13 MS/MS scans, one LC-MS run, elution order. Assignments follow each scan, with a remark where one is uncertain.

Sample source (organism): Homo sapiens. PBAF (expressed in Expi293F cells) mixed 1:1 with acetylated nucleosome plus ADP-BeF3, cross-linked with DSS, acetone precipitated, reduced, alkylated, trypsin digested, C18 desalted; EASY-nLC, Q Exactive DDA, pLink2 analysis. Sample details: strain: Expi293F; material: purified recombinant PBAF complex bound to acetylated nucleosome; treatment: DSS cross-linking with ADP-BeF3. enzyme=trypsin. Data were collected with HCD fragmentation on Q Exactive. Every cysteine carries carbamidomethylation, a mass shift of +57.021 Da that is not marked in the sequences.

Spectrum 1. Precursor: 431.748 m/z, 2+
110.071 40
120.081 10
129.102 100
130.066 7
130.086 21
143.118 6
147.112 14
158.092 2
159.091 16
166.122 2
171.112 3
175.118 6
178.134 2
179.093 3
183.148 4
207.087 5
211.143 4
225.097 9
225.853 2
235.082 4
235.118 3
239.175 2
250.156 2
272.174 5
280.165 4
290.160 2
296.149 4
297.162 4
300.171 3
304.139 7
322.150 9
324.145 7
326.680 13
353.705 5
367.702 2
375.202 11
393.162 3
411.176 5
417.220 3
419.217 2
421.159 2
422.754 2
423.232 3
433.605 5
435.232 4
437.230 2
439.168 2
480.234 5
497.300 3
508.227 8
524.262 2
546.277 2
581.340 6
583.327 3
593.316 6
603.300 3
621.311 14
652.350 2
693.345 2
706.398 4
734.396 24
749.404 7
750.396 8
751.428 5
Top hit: none found
Observed mass: 861.481 Da

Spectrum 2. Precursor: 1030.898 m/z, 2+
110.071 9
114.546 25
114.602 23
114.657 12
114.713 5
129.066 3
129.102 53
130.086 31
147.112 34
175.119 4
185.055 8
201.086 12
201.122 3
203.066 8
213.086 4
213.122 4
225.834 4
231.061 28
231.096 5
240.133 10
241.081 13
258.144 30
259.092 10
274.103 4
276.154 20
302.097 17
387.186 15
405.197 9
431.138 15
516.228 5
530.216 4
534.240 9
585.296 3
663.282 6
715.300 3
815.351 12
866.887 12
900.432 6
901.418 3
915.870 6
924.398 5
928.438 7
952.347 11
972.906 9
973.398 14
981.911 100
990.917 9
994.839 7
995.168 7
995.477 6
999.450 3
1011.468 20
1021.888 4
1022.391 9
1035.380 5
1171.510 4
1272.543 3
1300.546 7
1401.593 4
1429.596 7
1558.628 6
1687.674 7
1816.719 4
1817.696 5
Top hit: DDAEVERLT[Phospho]CEEEEEK - almost certain
Modifications: phosphorylation on T9
Observed mass: 2059.781 Da
Labelled peaks: 147.11 y1; 276.15 y2; 405.20 y3; 534.24 y4; 663.28 y5; 952.35 y7; 915.87 y14²⁺; 231.06 b2; 302.10 b3; 431.14 b4; 815.35 b7; 928.44 b8; 129.10 y1-H2O; 130.09 y1-NH3; 258.14 y2-H2O; 387.19 y3-H2O; 516.23 y4-H2O; 866.89 y14-H3PO4²⁺; 924.40 y15-H3PO4²⁺; 1011.47 b9-H3PO4; 1171.51 b10-H3PO4; 1300.55 b11-H3PO4; 1429.60 b12-H3PO4; 715.30 b12-H3PO4²⁺; 1558.63 b13-H3PO4; 1687.67 b14-H3PO4; 1816.72 b15-H3PO4; 203.07 a2; 274.10 a3; 981.91 precursor-H3PO4²⁺; 1021.89 precursor-H2O²⁺; 1022.39 precursor-NH3²⁺; 201.09 internal AE; 231.10 internal EE-CO; 241.08 internal EE-H2O; 259.09 internal EE

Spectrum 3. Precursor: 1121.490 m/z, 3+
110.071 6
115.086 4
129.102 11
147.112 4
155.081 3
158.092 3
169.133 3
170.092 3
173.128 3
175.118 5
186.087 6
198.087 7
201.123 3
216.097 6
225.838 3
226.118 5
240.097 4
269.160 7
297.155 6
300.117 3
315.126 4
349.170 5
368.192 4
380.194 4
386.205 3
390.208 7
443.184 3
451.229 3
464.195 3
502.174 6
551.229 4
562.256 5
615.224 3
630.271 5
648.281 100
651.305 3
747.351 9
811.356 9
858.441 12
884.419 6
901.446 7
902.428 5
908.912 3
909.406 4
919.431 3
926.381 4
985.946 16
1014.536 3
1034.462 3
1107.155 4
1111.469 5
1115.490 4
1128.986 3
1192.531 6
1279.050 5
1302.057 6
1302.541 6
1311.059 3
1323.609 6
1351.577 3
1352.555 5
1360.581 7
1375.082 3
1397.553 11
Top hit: GGTVADLDEQDEETVTAGGKEDEDPAK[Carbamyl]GDQSR - less likely; alternatively GGTVADLDEQDEETVTAGGK[Carbamyl]EDEDPAKGDQSR - less likely
Same sequence; the site is what is uncertain.
Observed mass: 3361.448 Da
Labelled peaks for the first candidate: 175.12 y1; 390.21 y3; 562.26 y5; 901.45 y8; 451.23 y8²⁺; 1375.08 y25²⁺; 216.10 b3; 386.21 b5; 158.09 y1-NH3; 884.42 y8-NH3; 198.09 b3-H2O; 297.16 b4-H2O; 368.19 b5-H2O; 1115.49 precursor-H2O³⁺

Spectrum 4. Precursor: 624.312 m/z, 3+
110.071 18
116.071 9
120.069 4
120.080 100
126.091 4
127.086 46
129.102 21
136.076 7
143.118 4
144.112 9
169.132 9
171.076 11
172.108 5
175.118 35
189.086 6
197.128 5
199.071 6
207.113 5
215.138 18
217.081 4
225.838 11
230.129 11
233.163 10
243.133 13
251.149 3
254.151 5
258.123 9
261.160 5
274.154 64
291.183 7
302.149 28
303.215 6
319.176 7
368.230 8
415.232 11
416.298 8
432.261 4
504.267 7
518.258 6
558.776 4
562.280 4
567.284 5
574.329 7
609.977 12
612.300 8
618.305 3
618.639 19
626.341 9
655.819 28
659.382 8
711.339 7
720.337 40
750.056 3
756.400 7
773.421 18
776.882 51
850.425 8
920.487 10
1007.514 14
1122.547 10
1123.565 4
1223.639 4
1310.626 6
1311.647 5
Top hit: [Carbamyl]-KFLESTDSFNNELKR - about even; alternatively K[Carbamyl]FLESTDSFNNELKR - about even
Same sequence; the site is what is uncertain.
Observed mass: 1869.914 Da
Labelled peaks for the first candidate: 175.12 y1; 303.22 y2; 416.30 y3; 659.38 y5; 773.42 y6; 920.49 y7; 1007.51 y8; 504.27 y8²⁺; 1122.55 y9; 612.30 y10²⁺; 1310.63 y11; 655.82 y11²⁺; 720.34 y12²⁺; 776.88 y13²⁺; 518.26 y13³⁺; 850.43 y14²⁺; 567.28 y14³⁺; 172.11 b1; 319.18 b2; 432.26 b3; 756.40 y6-NH3; 711.34 y12-H2O²⁺; 302.15 b2-NH3; 415.23 b3-NH3; 144.11 a1; 291.18 a2; 618.31 precursor-H2O³⁺; 618.64 precursor-NH3³⁺; 171.08 internal ST-H2O; 189.09 internal ST; 199.07 internal ES-H2O; 215.14 internal LE-CO; 217.08 internal ES; 233.16 internal FL-CO; 243.13 internal LE; 261.16 internal FL; 120.08 imm(F)

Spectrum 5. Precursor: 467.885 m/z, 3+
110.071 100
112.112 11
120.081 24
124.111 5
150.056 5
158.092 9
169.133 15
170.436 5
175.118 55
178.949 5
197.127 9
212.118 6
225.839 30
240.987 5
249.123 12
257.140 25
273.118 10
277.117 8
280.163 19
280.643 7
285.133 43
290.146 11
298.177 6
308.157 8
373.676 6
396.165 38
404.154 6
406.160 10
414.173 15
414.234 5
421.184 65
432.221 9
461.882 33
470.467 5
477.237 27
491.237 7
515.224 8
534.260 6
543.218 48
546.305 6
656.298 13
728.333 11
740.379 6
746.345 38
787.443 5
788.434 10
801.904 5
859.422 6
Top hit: HFEELET[Dehydrated]IMDR - about even; alternatively HFEELE[Dehydrated]TIMDR - less likely
Same sequence; the site is what is uncertain.
Observed mass: 1400.633 Da
Labelled peaks for the first candidate: 175.12 y1; 290.15 y2; 421.18 y3; 534.26 y4; 746.35 y6; 373.68 y6²⁺; 859.42 y7; 285.13 b2; 414.17 b3; 543.22 b4; 656.30 b5; 491.24 b8²⁺; 158.09 y1-NH3; 273.12 y2-NH3; 404.15 y3-NH3; 728.33 y6-H2O; 396.17 b3-H2O; 257.14 a2; 515.22 a4; 461.88 precursor-H2O³⁺; 169.13 internal T[Dehydrated]I-CO; 197.13 internal T[Dehydrated]I; 249.12 internal FE-CO; 277.12 internal FE; 406.16 internal FEE; 110.07 imm(H); 120.08 imm(F)

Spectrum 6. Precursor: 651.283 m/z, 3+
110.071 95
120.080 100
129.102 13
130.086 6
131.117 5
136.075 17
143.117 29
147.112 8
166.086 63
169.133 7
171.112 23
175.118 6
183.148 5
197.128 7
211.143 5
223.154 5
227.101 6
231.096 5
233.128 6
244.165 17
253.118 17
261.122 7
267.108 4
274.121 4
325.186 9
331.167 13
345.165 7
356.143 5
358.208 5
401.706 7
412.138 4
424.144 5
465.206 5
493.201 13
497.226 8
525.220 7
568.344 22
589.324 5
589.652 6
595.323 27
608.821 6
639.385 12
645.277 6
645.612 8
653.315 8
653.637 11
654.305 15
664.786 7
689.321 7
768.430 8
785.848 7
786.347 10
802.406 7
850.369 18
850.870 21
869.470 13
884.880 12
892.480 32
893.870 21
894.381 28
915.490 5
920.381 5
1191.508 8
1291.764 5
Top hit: ICNHPYMFQHIEESF - almost certain
Modifications: only the fixed ones
Observed mass: 1950.827 Da
Peptide ends: one end was not made by the enzyme
Labelled peaks: 166.09 y1; 253.12 y2; 274.12 b2; 525.22 b4; 1191.51 b9; 664.79 b10²⁺; 785.85 b12²⁺; 850.37 b13²⁺; 884.88 b14-H2O²⁺; 497.23 a4; 645.28 precursor-H2O³⁺; 645.61 precursor-NH3³⁺; 233.13 internal PY-CO; 261.12 internal PY; 412.14 internal CNH; 110.07 imm(H); 120.08 imm(F); 136.08 imm(Y); 786.35 b12²⁺ iso1; 850.87 b13²⁺ iso1

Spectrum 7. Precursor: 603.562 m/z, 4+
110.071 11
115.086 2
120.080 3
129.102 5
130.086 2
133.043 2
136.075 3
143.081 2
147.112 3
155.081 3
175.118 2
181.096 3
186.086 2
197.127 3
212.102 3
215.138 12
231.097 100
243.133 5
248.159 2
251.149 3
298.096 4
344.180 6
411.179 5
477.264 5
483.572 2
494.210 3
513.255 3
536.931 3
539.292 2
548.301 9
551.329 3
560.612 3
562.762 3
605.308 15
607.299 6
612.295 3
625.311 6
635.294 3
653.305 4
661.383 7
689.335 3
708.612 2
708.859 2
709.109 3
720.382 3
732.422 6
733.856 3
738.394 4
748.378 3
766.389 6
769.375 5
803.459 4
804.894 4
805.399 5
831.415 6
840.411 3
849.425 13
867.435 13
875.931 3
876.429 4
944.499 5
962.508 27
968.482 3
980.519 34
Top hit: KVEHEISEGN[Deamidated]VATAAAAALASAATK - more likely than not
Observed mass: 2410.219 Da
Labelled peaks: 147.11 y1; 248.16 y2; 477.26 y5; 548.30 y6; 661.38 y7; 732.42 y8; 803.46 y9; 562.76 b10²⁺; 612.30 b11²⁺; 733.86 b14²⁺; 769.38 b15²⁺; 513.26 b15³⁺; 804.89 b16²⁺; 536.93 b16³⁺; 840.41 b17²⁺; 560.61 b17³⁺; 875.93 b18²⁺; 129.10 y1-H2O; 130.09 y1-NH3; 689.34 b13-H2O²⁺; 110.07 imm(H); 805.40 b16²⁺ iso1; 876.43 b18²⁺ iso1

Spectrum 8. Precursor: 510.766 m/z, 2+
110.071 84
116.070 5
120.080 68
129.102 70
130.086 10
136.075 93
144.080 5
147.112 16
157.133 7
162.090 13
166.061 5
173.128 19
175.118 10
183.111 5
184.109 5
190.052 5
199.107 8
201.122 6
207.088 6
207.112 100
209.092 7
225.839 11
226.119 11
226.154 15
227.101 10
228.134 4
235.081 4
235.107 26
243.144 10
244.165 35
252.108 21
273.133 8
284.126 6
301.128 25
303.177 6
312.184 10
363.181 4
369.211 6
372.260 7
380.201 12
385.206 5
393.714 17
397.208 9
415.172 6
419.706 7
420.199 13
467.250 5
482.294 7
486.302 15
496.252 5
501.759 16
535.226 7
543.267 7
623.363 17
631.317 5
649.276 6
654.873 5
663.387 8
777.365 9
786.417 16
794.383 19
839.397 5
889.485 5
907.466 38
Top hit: SFYHNKPK - almost certain
Modifications: none
Observed mass: 1019.517 Da
Peptide ends: one end was not made by the enzyme
Labelled peaks: 147.11 y1; 244.17 y2; 372.26 y3; 486.30 y4; 623.36 y5; 312.18 y5²⁺; 786.42 y6; 393.71 y6²⁺; 467.25 y7²⁺; 235.11 b2; 535.23 b4; 649.28 b5; 777.37 b6; 129.10 y1-H2O; 130.09 y1-NH3; 226.15 y2-H2O; 385.21 y6-NH3²⁺; 207.11 a2; 501.76 precursor-H2O²⁺; 243.14 internal NK; 252.11 internal HN; 273.13 internal YH-CO; 301.13 internal YH; 380.20 internal HNK; 415.17 internal YHN; 543.27 internal YHNK; 110.07 imm(H); 120.08 imm(F); 136.08 imm(Y)

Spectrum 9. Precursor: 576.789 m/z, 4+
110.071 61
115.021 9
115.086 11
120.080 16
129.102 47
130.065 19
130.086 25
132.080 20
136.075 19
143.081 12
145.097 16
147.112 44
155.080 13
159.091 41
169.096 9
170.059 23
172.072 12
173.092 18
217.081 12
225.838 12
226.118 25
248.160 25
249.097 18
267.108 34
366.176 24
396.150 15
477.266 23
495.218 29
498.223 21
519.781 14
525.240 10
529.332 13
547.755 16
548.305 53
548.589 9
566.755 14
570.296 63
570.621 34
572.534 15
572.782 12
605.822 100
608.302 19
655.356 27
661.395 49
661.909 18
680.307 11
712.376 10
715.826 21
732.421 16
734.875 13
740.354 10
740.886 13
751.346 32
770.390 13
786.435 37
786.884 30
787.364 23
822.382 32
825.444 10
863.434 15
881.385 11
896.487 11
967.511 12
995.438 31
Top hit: unknown
Observed mass: 2303.127 Da

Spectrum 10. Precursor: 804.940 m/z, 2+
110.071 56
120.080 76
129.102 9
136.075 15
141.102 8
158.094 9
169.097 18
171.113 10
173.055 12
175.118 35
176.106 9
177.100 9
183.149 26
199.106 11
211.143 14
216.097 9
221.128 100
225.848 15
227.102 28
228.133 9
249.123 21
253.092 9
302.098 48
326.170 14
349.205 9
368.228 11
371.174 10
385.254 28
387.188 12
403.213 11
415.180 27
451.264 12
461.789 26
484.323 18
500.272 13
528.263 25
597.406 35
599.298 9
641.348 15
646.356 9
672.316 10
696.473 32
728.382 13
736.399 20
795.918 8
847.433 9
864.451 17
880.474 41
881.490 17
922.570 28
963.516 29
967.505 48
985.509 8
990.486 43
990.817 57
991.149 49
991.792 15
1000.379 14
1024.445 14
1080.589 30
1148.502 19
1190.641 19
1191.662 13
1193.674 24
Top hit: LGFTGGIVQGLDLYR - highly likely
Modifications: none
Observed mass: 1607.865 Da
Peptide ends: one end was not made by the enzyme
Labelled peaks: 175.12 y1; 451.26 y3; 736.40 y6; 864.45 y7; 963.52 y8; 1190.64 y11; 171.11 b2; 646.36 b7; 158.09 y1-NH3; 847.43 y7-NH3; 120.08 imm(F); 136.08 imm(Y)

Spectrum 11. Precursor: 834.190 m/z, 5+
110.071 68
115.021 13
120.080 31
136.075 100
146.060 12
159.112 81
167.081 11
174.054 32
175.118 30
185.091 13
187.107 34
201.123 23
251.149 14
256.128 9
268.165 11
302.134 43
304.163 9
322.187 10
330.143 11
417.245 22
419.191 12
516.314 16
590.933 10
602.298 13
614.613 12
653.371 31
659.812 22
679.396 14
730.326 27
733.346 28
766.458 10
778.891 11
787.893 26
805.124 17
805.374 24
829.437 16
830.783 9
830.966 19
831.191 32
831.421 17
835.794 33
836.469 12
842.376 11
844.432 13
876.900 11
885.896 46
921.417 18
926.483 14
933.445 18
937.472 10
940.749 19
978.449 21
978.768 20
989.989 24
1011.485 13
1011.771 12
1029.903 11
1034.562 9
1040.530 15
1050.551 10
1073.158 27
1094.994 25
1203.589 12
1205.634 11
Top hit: SVDLGEDNVTEQTNHIIIPSYASW[Dioxidation]FDYNCIHVIER - highly likely
Modifications: dioxidation on W24
Observed mass: 4165.914 Da
Labelled peaks: 175.12 y1; 304.16 y2; 417.25 y3; 516.31 y4; 653.37 y5; 766.46 y6; 926.48 y7; 1040.53 y8; 1203.59 y9; 602.30 y9²⁺; 659.81 y10²⁺; 733.35 y11²⁺; 842.38 y12²⁺; 885.90 y13²⁺; 590.93 y13³⁺; 921.42 y14²⁺; 614.61 y14³⁺; 1094.99 y17²⁺; 730.33 y17³⁺; 187.11 b2; 302.13 b3; 876.90 b16²⁺; 933.45 b17²⁺; 989.99 b18²⁺; 159.11 a2; 830.78 precursor-NH3⁵⁺; 167.08 internal PS-H2O; 185.09 internal PS; 201.12 internal VT; 251.15 internal HI; 419.19 internal PSYA; 110.07 imm(H); 120.08 imm(F); 136.08 imm(Y)

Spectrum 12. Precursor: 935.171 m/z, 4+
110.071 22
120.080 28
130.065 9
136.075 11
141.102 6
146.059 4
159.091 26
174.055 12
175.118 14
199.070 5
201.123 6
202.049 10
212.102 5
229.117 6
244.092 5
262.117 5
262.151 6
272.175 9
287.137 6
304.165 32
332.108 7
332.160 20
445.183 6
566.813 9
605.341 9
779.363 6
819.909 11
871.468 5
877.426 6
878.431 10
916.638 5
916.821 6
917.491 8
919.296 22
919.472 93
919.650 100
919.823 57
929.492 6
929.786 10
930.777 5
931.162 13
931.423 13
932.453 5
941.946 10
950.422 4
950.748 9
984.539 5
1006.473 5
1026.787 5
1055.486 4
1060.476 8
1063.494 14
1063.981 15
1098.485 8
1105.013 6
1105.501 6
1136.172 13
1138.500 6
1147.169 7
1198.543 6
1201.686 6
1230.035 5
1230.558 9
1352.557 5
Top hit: W[Dioxidation]ILDTDIFNEWM[Oxidation]NEEDYEVDENRKPVSFR - less likely
Observed mass: 3736.655 Da
Labelled peaks: 175.12 y1; 605.34 y5; 566.81 y9²⁺; 819.91 y13²⁺; 877.43 y14²⁺; 941.95 y15²⁺; 1006.47 y16²⁺; 1063.49 y17²⁺; 1230.04 y19²⁺; 950.42 y22³⁺; 1098.49 y26³⁺; 1136.17 y27³⁺; 332.16 b2; 304.17 a2; 332.11 internal DTD; 120.08 imm(F); 136.08 imm(Y); 159.09 imm(W); 950.75 y22³⁺ iso1

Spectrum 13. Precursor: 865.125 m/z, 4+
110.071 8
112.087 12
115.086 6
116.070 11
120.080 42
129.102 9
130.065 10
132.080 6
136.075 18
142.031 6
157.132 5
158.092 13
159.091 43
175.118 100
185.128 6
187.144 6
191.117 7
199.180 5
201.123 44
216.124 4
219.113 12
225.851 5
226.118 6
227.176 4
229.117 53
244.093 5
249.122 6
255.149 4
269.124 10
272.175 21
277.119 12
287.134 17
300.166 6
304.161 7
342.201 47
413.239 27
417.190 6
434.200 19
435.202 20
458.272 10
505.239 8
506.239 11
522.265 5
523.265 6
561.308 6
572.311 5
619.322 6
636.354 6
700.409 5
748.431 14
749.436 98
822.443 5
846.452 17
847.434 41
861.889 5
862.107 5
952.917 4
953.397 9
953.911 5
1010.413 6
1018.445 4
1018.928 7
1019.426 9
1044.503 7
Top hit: WILDTDTFNEWMN[Ammonia-loss]EEDYEVNDDKNPVSR - less likely
Observed mass: 3456.471 Da
Labelled peaks: 175.12 y1; 458.27 y4; 572.31 y5; 700.41 y6; 1044.50 y9; 953.40 y16²⁺; 1018.93 y17²⁺; 300.17 b2; 158.09 y1-NH3; 342.20 y6-NH3²⁺; 1010.41 y17-NH3²⁺; 272.18 a2; 112.09 imm(R-NH3); 120.08 imm(F); 136.08 imm(Y); 159.09 imm(W); 1019.43 y17²⁺ iso1